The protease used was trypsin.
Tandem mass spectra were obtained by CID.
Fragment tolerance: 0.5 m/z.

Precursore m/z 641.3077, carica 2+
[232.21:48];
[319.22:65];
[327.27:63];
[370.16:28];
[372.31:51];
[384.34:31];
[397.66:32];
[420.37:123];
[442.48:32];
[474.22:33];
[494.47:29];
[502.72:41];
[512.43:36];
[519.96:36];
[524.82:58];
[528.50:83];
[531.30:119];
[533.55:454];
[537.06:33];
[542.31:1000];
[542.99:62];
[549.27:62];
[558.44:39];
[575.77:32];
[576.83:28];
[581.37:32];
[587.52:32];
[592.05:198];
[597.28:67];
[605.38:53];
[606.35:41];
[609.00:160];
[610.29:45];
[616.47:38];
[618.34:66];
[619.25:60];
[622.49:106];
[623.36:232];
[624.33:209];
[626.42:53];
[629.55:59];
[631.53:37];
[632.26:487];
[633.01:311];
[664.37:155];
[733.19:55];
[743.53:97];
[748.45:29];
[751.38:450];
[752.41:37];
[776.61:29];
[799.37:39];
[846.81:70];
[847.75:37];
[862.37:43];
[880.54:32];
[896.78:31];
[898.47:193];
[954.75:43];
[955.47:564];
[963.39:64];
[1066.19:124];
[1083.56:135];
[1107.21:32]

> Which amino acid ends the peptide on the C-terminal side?
It is arginine (R).

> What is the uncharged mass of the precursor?
Take the m/z, subtract 1.00728, multiply what remains by 2, and you get 1280.601 Da.

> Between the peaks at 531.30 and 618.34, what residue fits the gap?
That is a gap of 87.04, so it matches serine (S) (residue mass 87.03).

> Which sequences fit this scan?
VVQGFSDETSGR
Probability correct: 99%

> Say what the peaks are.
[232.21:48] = y2;
[319.22:65] = y3;
[327.27:63] = b3;
[370.16:28] = unknown;
[372.31:51] = unknown;
[384.34:31] = b4;
[397.66:32] = unknown;
[420.37:123] = y4;
[442.48:32] = unknown;
[474.22:33] = unknown;
[494.47:29] = unknown;
[502.72:41] = unknown;
[512.43:36] = unknown;
[519.96:36] = unknown;
[524.82:58] = unknown;
[528.50:83] = unknown;
[531.30:119] = b5;
[533.55:454] = unknown;
[537.06:33] = unknown;
[542.31:1000] = y10(2+);
[542.99:62] = unknown;
[549.27:62] = y5;
[558.44:39] = unknown;
[575.77:32] = unknown;
[576.83:28] = unknown;
[581.37:32] = unknown;
[587.52:32] = unknown;
[592.05:198] = y11(2+);
[597.28:67] = unknown;
[605.38:53] = unknown;
[606.35:41] = unknown;
[609.00:160] = unknown;
[610.29:45] = unknown;
[616.47:38] = unknown;
[618.34:66] = b6;
[619.25:60] = unknown;
[622.49:106] = unknown;
[623.36:232] = unknown;
[624.33:209] = unknown;
[626.42:53] = unknown;
[629.55:59] = unknown;
[631.53:37] = unknown;
[632.26:487] = prec-18(2+);
[633.01:311] = unknown;
[664.37:155] = y6;
[733.19:55] = unknown;
[743.53:97] = unknown;
[748.45:29] = unknown;
[751.38:450] = y7;
[752.41:37] = y7 isotope;
[776.61:29] = unknown;
[799.37:39] = unknown;
[846.81:70] = unknown;
[847.75:37] = unknown;
[862.37:43] = b8;
[880.54:32] = y8-18;
[896.78:31] = unknown;
[898.47:193] = y8;
[954.75:43] = unknown;
[955.47:564] = y9;
[963.39:64] = unknown;
[1066.19:124] = unknown;
[1083.56:135] = y10;
[1107.21:32] = unknown

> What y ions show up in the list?
y2, y3, y4, y5, y6, y7, y8, y9, y10 and y11.

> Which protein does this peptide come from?
Uncharacterized protein (A0A8W8IPT6), residues 1375 to 1386 (not unique: other genes encoding it, 2).

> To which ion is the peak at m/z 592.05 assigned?
The ion y11(2+) accounts for m/z 592.05: the last 11 residues (VQGFSDETSGR), charge 2+.

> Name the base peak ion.
At m/z 542.31 the ion is y10(2+), which denotes the last 10 residues (QGFSDETSGR), charge 2+.